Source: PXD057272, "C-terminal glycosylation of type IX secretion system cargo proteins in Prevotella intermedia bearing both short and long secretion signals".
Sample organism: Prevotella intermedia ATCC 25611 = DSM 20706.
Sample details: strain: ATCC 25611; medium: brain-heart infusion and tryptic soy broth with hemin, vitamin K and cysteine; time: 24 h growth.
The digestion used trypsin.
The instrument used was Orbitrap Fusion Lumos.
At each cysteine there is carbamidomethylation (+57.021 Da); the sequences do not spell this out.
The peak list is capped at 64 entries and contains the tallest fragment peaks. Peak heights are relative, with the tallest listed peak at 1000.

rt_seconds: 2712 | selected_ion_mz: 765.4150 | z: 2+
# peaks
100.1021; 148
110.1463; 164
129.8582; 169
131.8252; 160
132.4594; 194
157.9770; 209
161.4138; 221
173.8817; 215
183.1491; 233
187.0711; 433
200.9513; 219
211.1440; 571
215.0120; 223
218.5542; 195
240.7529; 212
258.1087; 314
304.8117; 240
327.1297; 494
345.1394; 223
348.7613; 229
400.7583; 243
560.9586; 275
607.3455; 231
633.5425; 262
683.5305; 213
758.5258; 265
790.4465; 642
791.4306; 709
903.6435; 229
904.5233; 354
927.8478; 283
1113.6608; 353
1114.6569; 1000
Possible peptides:
1. GEASAPIIPSFQ[+0.9840]IAK	90%
Formula: C70H112N16O22
Calculated monoisotopic mass: 1528.8137 Da
Mass error: +1.1 ppm
Intensity explained: 37%
Bond coverage: 7 of 14
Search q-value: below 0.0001
Measured neutral mass: 1528.815 Da
Peaks accounted for: 1114.6569 y10, 791.4306 y7, 327.1297 b4-H2O, 187.0711 b2, 904.5233 y8, 258.1087 b3, 607.3455 y5, 345.1394 b4